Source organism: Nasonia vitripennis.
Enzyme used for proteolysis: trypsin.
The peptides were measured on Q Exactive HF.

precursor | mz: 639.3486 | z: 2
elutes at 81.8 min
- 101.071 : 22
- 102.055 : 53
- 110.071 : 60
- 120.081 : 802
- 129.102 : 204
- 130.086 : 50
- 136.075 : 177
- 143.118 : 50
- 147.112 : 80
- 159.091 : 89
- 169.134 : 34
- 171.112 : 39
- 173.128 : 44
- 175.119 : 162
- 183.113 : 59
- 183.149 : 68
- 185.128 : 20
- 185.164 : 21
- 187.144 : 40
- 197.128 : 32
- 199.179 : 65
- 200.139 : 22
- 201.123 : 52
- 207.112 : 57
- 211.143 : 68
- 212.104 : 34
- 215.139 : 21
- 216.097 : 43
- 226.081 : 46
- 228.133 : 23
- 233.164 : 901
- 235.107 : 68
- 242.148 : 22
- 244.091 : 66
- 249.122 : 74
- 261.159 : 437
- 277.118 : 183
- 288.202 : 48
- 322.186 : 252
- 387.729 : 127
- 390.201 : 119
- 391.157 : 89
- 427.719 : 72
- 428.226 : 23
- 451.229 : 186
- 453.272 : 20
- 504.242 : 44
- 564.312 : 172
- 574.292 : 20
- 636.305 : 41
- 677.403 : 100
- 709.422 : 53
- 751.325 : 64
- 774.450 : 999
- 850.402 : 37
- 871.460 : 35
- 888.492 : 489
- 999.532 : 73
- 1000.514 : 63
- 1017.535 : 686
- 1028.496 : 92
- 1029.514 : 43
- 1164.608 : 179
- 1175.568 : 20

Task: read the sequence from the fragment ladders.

Precursor m/z 639.3486 at 2+ works out to 1276.683 Da neutral mass.

y series | from C-terminus | start H2O + H+ (19.018):
y1 175.119: +156.101 = R
y2 322.186: +147.067 = F
y3 451.229: +129.043 = E
y4 564.312: +113.083 = L/I
y5 677.403: +113.091 = L/I
y6 774.450: +97.047 = P
y7 888.492: +114.042 = N
y8 1017.535: +129.043 = E
y9 1164.608: +147.073 = F
MH+ - last y ion: 113.08 = L/I

From a start of one proton (1.007), the b ions read from the N-terminal end:
b2 261.159: +260.152 = possibly F + L/I (order not shown)
b3 390.201: +129.042 = E
b4 504.242: +114.041 = N

The match is the peptide IFENPLIEFR. Its calculated mass is 1276.682 Da. The mass differences alone cannot distinguish L from I.

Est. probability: 0.99
Annotated peaks: imm E = 102.055, imm F = 120.081, y1 = 175.119, internal PL-CO = 183.149, internal PL = 211.143, internal NP = 212.104, internal EN-CO = 216.097, internal EN-H2O = 226.081, a2 = 233.164, internal EN = 244.091, internal FE-CO = 249.122, b2 = 261.159, internal FE = 277.118, y2 = 322.186, y6++ = 387.729, b3 = 390.201, y3 = 451.229, internal PLIE = 453.272, b4 = 504.242, y4 = 564.312, y9-NH3++ = 574.292, y5 = 677.403, y6 = 774.450, y7-NH3 = 871.460, y7 = 888.492, y8-H2O = 999.532, y8-NH3 = 1000.514, y8 = 1017.535, y9 = 1164.608